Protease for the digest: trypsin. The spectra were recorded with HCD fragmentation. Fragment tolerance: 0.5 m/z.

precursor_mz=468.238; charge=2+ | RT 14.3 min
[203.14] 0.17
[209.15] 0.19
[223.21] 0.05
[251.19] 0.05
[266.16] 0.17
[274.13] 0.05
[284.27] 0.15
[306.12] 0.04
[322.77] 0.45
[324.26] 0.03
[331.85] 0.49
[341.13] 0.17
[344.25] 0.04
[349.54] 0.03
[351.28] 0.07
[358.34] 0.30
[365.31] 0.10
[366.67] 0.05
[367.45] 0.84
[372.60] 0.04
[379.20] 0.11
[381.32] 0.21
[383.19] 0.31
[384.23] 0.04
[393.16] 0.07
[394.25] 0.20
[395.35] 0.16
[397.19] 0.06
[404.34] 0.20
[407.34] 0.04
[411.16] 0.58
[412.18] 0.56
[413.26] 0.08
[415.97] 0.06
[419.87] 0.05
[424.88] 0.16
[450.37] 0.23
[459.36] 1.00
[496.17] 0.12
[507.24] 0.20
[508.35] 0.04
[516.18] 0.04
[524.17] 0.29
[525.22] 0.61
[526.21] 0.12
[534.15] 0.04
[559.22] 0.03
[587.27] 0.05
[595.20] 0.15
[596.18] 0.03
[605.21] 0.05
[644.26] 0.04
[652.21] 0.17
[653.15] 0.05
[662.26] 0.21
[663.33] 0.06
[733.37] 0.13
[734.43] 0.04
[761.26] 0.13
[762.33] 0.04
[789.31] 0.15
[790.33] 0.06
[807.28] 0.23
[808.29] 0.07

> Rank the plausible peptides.
* SDAHIAGHK	0.99

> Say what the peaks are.
precursor-H2O++ at 459.36; y7++ at 367.45; y5+ at 525.22; b4+ at 411.16; y4+ at 412.18; y6++ at 331.85; b5+ at 524.17; y6+ at 662.26; b2+ at 203.14; y3+ at 341.13; y2-H2O+ at 266.16; b7+ at 652.21; y8++ at 424.88; b8+ at 789.31; y2+ at 284.27; b6+ at 595.20; y7+ at 733.37; y5+ isotope at 526.21; a5+ at 496.17; y4+ isotope at 413.26; b4-H2O+ at 393.16; b8+ isotope at 790.33; y6+ isotope at 663.33; b7+ isotope at 653.15; b3+ at 274.13; y7+ isotope at 734.43; b6+ isotope at 596.18

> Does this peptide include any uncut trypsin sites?
No.

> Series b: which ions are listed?
b2, b3, b4, b5, b6, b7 and b8.

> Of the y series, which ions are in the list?
y2, y3, y4, y5, y6, y7 and y8.

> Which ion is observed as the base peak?
You are looking at precursor-H2O++ at m/z 459.36, which corresponds to the whole peptide after loss of water.